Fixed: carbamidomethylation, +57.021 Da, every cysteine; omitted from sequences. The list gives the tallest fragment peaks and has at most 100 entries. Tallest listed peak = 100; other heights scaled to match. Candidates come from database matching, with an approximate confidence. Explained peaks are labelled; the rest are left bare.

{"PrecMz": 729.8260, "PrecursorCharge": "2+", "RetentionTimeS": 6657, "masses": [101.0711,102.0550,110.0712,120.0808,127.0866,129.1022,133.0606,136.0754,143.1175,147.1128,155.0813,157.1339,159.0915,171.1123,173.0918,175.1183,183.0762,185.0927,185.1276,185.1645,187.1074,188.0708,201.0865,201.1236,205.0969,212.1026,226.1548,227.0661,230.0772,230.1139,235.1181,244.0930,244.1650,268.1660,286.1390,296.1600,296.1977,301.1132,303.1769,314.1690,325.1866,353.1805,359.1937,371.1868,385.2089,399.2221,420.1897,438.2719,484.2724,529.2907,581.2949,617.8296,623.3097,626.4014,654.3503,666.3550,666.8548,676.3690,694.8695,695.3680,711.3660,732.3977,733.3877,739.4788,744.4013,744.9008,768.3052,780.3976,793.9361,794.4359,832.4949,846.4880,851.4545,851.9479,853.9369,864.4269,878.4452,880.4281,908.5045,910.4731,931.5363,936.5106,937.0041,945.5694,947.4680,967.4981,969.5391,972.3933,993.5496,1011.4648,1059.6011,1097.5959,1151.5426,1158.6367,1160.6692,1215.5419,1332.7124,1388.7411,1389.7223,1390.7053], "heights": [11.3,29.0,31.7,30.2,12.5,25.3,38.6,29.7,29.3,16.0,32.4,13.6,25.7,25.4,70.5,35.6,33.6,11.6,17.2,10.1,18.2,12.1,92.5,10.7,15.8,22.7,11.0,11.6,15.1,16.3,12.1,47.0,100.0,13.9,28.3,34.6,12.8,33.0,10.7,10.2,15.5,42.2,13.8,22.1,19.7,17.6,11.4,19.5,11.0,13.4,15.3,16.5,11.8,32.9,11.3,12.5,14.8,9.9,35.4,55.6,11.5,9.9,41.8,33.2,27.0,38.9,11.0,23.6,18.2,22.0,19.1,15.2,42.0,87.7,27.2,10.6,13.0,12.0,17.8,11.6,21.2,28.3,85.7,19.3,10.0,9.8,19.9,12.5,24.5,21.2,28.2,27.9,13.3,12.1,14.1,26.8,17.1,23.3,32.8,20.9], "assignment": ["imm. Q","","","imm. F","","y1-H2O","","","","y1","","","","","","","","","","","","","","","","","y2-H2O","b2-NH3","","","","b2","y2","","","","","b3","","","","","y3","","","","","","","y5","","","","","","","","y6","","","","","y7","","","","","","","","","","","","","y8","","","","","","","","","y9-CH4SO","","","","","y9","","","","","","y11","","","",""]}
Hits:
1. DQGFM[Oxidation]MGFGIDPK: uncertain, 60%
2. DQGFMM[Oxidation]GFGIDPK: outside chance, 35%

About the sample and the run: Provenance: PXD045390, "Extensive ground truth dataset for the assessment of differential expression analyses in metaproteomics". Digestion was done with trypsin. For these measurements the instrument was Orbitrap Exploris 480 and fragmentation was done by HCD.